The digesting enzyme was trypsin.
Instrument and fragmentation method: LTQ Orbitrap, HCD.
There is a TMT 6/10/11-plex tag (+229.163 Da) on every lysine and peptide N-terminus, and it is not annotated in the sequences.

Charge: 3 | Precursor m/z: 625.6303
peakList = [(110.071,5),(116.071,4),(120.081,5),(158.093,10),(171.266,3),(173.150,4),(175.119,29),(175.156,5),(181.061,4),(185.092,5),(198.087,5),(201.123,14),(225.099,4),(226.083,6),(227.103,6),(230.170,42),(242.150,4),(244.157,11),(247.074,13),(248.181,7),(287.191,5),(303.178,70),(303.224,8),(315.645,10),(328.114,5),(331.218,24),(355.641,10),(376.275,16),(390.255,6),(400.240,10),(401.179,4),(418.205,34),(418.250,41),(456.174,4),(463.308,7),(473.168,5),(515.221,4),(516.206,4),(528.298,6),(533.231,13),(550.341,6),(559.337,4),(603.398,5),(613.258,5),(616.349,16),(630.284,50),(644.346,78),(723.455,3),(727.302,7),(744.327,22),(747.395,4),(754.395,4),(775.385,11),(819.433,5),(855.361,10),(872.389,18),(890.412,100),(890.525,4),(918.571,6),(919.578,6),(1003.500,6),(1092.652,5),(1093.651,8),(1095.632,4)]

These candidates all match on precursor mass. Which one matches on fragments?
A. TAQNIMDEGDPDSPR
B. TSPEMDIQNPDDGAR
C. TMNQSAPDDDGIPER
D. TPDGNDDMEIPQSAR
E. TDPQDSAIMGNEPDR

Answer: B (TSPEMDIQNPDDGAR).

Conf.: 99%
Labelled peaks: b6 at 890.412, b4 at 644.346, y3 at 303.178, y6 at 630.284, tag ion at 230.170, b2 at 418.250, y4 at 418.205, y1 at 175.119, b1 at 331.218, y7 at 744.327, y8 at 872.389, a4 at 616.349, internal-MD at 247.074, y5 at 533.231, b5 at 775.385, b2-H2O at 400.240, y1-NH3 at 158.093, y8-NH3 at 855.361, y6²⁺ at 315.645, a1 at 303.224, y7-NH3 at 727.302, a2 at 390.255, internal-PE at 227.103, b7 at 1003.500, y6-NH3 at 613.258, internal-PEMD at 473.168, internal-PDD at 328.114, internal-SP at 185.092, internal-IQ at 242.150, y5-NH3 at 516.206, a5 at 747.395, y5-H2O at 515.221, y4-NH3 at 401.179, internal-PDDGA at 456.174